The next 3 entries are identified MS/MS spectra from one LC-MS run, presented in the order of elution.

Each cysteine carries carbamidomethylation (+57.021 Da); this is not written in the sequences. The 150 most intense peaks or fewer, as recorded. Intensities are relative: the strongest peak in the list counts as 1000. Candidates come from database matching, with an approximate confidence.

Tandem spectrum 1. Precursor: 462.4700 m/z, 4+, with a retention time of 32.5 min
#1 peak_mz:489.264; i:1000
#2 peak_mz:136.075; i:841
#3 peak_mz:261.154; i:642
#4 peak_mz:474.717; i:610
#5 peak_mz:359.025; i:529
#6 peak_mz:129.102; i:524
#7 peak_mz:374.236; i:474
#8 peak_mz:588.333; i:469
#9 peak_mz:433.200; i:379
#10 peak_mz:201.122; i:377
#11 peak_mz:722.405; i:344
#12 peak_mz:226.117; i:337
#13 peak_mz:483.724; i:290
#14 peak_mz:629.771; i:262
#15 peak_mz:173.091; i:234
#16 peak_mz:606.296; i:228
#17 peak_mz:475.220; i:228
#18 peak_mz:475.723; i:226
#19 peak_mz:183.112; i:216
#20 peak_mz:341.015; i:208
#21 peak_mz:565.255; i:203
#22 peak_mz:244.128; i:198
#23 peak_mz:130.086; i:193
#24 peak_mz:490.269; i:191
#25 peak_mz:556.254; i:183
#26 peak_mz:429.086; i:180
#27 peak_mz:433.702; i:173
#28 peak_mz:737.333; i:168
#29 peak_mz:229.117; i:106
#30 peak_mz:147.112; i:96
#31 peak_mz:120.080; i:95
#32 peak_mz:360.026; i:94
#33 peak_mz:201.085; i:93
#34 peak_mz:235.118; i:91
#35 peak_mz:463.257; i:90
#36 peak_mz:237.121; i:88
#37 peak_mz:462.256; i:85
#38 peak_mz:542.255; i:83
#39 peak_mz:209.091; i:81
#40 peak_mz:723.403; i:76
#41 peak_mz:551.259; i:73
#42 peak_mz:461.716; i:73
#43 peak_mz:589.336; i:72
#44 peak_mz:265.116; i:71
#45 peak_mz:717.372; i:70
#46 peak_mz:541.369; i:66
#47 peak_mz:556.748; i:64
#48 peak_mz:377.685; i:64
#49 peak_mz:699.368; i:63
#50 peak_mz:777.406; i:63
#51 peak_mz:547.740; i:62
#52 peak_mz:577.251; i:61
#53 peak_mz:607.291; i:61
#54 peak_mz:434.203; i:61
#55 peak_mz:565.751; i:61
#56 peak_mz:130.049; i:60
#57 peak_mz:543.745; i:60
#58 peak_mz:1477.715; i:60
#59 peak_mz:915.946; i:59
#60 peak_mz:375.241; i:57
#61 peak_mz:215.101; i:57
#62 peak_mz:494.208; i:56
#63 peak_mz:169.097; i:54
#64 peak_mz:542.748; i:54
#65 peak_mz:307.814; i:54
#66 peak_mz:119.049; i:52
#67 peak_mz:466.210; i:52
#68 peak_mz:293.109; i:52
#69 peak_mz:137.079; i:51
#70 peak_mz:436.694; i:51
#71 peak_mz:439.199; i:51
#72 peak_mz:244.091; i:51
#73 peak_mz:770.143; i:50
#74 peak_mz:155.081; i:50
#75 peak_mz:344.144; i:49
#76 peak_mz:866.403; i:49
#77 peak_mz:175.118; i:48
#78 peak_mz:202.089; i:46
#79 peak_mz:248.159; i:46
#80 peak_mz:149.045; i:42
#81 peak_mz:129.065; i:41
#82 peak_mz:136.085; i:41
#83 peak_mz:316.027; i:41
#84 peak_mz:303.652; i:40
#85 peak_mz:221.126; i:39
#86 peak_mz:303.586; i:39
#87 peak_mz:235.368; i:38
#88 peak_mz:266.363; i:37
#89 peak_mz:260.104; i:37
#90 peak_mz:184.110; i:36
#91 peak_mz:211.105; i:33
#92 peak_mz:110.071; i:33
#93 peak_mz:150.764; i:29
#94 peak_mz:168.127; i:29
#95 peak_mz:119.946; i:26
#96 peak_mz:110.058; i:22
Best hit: AGDKPHMQTYEVDLNK at M+1
How sure: probable
Mods: none
Explained intensity: 68%
From protein: Succinate dehydrogenase [ubiquinone] iron-sulfur subunit, mitochondrial (SDHB, P21912)
Observed mass: 1845.851 Da (M+1 peak)
Peak annotations: 110.07 = imm H | 129.07 = b(2) | 129.10 = y(1)-H2O | 130.09 = y(1)-NH3 | 136.08 = imm Y | 137.08 = imm Y isotope | 147.11 = y(1) | 201.12 = int(EV-CO) | 211.11 = int(EV-H2O) | 215.10 = int(VD) | 226.12 = b(5)-H2O^2 | 229.12 = int(EV) | 235.12 = int(PH) | 237.12 = int(TY-CO) | 244.09 = b(3) | 244.13 = y(2)-NH3 | 260.10 = int(MQ) | 261.15 = y(2) | 265.12 = int(TY) | 293.11 = int(YE) | 303.65 = b(6)^2 | 344.14 = int(EVD) | 374.24 = y(3) | 375.24 = y(3) isotope | 433.20 = b(8)^2 | 433.70 = b(8)^2 isotope | 434.20 = b(8)^2 2nd isotope | 474.72 = b(9)-H2O^2 | 475.22 = b(9)-H2O^2 isotope | 475.72 = b(9)-H2O^2 2nd isotope | 483.72 = b(9)^2 | 489.26 = y(4) | 490.27 = y(4) isotope | 556.25 = b(10)-H2O^2 | 565.26 = b(10)^2 | 565.75 = b(10)^2 isotope | 588.33 = y(5) | 589.34 = y(5) isotope | 606.30 = b(6) | 629.77 = b(11)^2 | 699.37 = y(6)-H2O | 717.37 = y(6) | 737.33 = b(7)

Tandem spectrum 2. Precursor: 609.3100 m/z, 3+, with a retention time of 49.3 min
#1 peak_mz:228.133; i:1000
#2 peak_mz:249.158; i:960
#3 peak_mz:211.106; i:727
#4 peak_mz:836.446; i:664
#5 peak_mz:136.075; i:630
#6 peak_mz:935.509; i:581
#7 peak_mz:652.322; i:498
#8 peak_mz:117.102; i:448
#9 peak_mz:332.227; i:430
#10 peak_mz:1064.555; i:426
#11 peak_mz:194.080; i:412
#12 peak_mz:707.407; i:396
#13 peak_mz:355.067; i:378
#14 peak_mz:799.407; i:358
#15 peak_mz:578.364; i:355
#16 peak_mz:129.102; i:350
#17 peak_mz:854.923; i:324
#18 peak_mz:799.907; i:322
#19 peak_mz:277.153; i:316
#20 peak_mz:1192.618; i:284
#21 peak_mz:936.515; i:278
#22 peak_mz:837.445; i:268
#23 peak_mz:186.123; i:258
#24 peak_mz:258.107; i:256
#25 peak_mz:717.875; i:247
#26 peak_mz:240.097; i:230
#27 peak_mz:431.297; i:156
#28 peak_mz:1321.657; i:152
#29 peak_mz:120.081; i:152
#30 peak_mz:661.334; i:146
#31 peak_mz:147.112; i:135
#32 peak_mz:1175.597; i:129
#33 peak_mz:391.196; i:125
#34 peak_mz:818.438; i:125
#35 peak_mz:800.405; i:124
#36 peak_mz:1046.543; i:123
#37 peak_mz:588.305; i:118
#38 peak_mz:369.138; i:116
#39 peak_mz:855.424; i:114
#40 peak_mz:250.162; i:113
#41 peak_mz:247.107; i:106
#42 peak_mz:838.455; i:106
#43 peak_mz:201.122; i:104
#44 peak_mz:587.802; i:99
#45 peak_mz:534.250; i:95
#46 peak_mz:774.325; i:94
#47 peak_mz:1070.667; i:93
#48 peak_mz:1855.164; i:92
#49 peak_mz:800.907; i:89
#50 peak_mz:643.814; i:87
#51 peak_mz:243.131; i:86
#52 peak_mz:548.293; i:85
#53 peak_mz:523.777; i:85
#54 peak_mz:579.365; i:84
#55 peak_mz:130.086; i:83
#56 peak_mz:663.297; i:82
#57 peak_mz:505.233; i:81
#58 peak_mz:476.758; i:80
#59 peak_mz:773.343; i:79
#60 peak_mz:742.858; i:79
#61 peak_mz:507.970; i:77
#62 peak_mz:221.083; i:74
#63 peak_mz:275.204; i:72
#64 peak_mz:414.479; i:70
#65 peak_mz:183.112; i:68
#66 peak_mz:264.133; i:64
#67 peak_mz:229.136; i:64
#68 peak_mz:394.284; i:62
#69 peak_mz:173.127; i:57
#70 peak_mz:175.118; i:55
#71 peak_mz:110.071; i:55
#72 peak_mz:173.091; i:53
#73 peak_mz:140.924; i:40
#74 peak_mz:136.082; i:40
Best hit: VQYLEQEVEEFVGKK at M+1
How sure: probable
Mods: none
Explained intensity: 80%
From protein: BAG family molecular chaperone regulator 4 (BAG4, O95429)
Observed mass: 1824.908 Da (M+1 peak)
Peak annotations: 120.08 = imm F | 129.10 = y(1)-H2O | 130.09 = y(1)-NH3 | 136.08 = imm Y | 147.11 = y(1) | 186.12 = int(GK) | 211.11 = b(2)-NH3 | 228.13 = b(2) | 229.14 = b(2) isotope | 240.10 = int(EQ-H2O) | 243.13 = int(LE) | 249.16 = int(YL-CO) | 250.16 = int(YL-CO) isotope | 258.11 = int(EQ) | 275.20 = y(2) | 277.15 = int(YL) | 332.23 = y(3) | 391.20 = b(3) | 431.30 = y(4) | 523.78 = y(9)-H2O^2 | 534.25 = int(QYLE) | 578.36 = y(5) | 579.37 = y(5) isotope | 587.80 = y(10)-H2O^2 | 588.31 = y(10)-NH3^2 | 652.32 = y(11)-H2O^2 | 661.33 = y(11)^2 | 707.41 = y(6) | 717.88 = y(12)^2 | 799.41 = y(13)^2 | 799.91 = y(13)^2 isotope | 800.41 = y(13)^2 2nd isotope | 800.91 = y(13)^2 3rd isotope | 818.44 = y(7)-H2O | 836.45 = y(7) | 837.45 = y(7) isotope | 838.46 = y(7) 2nd isotope | 854.92 = y(14)-NH3^2 | 855.42 = y(14)-NH3^2 isotope | 935.51 = y(8) | 936.52 = y(8) isotope | 1046.54 = y(9)-H2O | 1064.56 = y(9) | 1175.60 = y(10)-NH3 | 1192.62 = y(10) | 1321.66 = y(11)

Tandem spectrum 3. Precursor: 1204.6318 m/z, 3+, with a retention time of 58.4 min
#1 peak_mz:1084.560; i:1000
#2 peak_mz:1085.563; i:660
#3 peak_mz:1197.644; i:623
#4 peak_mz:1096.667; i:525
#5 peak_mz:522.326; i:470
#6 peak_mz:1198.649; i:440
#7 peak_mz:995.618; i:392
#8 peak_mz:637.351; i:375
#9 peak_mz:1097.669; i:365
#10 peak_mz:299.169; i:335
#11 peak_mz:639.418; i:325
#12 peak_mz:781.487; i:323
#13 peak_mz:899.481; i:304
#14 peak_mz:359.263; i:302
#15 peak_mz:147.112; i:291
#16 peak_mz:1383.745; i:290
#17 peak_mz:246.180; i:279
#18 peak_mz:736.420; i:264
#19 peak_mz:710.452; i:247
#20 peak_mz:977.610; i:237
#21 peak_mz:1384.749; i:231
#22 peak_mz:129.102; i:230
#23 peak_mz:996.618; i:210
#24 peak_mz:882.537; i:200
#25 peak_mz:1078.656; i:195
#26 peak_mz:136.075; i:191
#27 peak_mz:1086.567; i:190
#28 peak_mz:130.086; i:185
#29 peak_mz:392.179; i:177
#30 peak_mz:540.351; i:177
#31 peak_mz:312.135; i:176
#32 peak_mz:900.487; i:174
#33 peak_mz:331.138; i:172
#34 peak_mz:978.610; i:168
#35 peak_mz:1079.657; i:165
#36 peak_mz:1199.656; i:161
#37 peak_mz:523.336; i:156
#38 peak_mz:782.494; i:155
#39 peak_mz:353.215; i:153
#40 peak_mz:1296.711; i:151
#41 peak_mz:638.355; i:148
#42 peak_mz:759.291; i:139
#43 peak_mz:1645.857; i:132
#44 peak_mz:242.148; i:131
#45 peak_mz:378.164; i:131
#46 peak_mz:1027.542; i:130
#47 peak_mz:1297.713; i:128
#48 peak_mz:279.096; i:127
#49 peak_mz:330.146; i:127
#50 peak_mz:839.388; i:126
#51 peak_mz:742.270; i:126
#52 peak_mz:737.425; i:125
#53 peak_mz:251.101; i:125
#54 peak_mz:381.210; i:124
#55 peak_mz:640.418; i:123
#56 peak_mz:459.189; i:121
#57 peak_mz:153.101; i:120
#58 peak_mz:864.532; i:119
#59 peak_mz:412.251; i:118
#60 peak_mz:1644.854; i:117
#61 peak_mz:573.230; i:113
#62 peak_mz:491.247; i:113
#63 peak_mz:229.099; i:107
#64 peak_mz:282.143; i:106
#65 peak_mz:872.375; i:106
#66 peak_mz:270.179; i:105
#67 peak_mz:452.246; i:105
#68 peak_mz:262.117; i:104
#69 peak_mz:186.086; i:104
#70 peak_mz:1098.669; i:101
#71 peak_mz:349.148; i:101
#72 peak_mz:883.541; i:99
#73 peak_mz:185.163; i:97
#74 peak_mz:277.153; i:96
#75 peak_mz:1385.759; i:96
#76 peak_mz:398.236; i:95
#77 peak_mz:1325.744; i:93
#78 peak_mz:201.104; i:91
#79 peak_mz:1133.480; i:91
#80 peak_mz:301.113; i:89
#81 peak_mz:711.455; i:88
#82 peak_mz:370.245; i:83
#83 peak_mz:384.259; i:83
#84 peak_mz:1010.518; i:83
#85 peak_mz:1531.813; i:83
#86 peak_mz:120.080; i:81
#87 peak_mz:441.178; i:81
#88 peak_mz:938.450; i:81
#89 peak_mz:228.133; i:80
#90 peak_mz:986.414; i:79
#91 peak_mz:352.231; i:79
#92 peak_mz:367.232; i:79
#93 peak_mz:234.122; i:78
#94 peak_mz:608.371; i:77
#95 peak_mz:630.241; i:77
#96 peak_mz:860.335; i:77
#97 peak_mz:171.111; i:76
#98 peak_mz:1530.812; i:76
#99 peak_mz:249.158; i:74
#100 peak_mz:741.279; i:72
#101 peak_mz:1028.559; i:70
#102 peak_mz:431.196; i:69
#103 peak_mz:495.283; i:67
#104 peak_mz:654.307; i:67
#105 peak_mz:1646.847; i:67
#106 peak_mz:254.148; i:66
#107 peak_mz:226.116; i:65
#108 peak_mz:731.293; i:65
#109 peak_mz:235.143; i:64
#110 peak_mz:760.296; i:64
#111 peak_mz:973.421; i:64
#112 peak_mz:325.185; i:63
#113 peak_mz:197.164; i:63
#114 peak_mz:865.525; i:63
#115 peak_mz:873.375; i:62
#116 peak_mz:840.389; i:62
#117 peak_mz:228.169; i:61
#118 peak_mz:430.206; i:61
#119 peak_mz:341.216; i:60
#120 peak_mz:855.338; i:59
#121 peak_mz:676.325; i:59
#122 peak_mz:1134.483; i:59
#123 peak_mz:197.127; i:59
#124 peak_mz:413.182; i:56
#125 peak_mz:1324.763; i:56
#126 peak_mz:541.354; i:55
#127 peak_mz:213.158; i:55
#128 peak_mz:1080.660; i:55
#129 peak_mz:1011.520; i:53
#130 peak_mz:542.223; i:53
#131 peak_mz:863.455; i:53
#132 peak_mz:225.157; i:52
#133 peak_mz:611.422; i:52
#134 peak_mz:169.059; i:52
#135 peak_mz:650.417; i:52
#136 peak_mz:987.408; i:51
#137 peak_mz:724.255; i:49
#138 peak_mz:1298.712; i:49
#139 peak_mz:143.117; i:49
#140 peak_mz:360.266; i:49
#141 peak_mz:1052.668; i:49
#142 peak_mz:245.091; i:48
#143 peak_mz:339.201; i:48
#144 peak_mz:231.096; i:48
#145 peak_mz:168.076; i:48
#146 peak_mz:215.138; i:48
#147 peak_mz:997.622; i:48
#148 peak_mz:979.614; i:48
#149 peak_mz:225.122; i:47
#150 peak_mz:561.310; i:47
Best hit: KLQGLVAATITPMTENGEINFSVIGQYVDYLVK
How sure: confident
Mods: none
Explained intensity: 82%
From protein: N-acetylneuraminate lyase (NPL, Q9BXD5)
Observed mass: 3610.874 Da
Peak annotations: 120.08 = imm F | 129.10 = y(1)-H2O | 130.09 = y(1)-NH3 | 136.08 = imm Y | 143.12 = int(GL-CO) | 147.11 = y(1) | 171.11 = int(GL) | 185.16 = int(LV-CO) | 186.09 = int(QG) | 197.13 = int(TI-H2O) | 201.10 = int(PM-CO) | 213.16 = int(LV) | 215.14 = int(TI) | 225.16 = b(2)-NH3 | 228.13 = int(IN) | 228.17 = y(2)-H2O | 229.10 = int(PM) | 231.10 = int(TE) | 234.12 = int(NF-CO) | 242.15 = int(LQ) | 246.18 = y(2) | 249.16 = int(YL-CO) | 251.10 = int(DY-CO) | 262.12 = int(NF) | 270.18 = int(GLV) | 277.15 = int(YL) | 279.10 = int(DY) | 299.17 = int(LQG) | 301.11 = int(ENG) | 312.14 = int(TPM-H2O) | 330.15 = int(TPM) | 331.14 = int(NFS-H2O) | 341.22 = int(GLVA) | 349.15 = int(NFS) | 352.23 = b(3)-H2O | 353.22 = b(3)-NH3 | 359.26 = y(3) | 360.27 = y(3) isotope | 370.25 = b(3) | 378.16 = int(YVD) | 392.18 = int(DYL) | 398.24 = int(QGLV) | 412.25 = int(LQGL) | 431.20 = int(TPMT) | 459.19 = int(PMTE) | 491.25 = int(VDYL) | 522.33 = y(4) | 540.35 = b(5) | 541.35 = b(5) isotope | 573.23 = int(PMTEN) | 611.42 = a(6) | 637.35 = y(5) | 638.36 = y(5) isotope | 639.42 = b(6) | 640.42 = b(6) isotope | 710.45 = b(7) | 711.46 = b(7) isotope | 736.42 = y(6) | 737.43 = y(6) isotope | 781.49 = b(8) | 782.49 = b(8) isotope | 863.46 = b(17)^2 | 864.53 = b(9)-H2O | 882.54 = b(9) | 883.54 = b(9) isotope | 899.48 = y(7) | 900.49 = y(7) isotope | 977.61 = b(10)-H2O | 978.61 = b(10)-H2O isotope | 979.61 = b(10)-H2O 2nd isotope | 995.62 = b(10) | 996.62 = b(10) isotope | 997.62 = b(10) 2nd isotope | 1010.52 = y(8)-NH3 | 1011.52 = y(8)-NH3 isotope | 1027.54 = y(8) | 1078.66 = b(11)-H2O | 1079.66 = b(11)-H2O isotope | 1080.66 = b(11)-H2O 2nd isotope | 1084.56 = y(9) | 1085.56 = y(9) isotope | 1086.57 = y(9) 2nd isotope | 1096.67 = b(11) | 1097.67 = b(11) isotope | 1098.67 = b(11) 2nd isotope | 1197.64 = y(10) | 1198.65 = y(10) isotope | 1199.66 = y(10) 2nd isotope | 1296.71 = y(11) | 1297.71 = y(11) isotope | 1298.71 = y(11) 2nd isotope | 1324.76 = b(13) | 1383.75 = y(12) | 1384.75 = y(12) isotope | 1385.76 = y(12) 2nd isotope | 1530.81 = y(13) | 1531.81 = y(13) isotope | 1644.85 = y(14) | 1645.86 = y(14) isotope | 1646.85 = y(14) 2nd isotope

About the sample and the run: Sample origin: Homo sapiens. Digestion enzyme: trypsin. Fragmentation technique: HCD.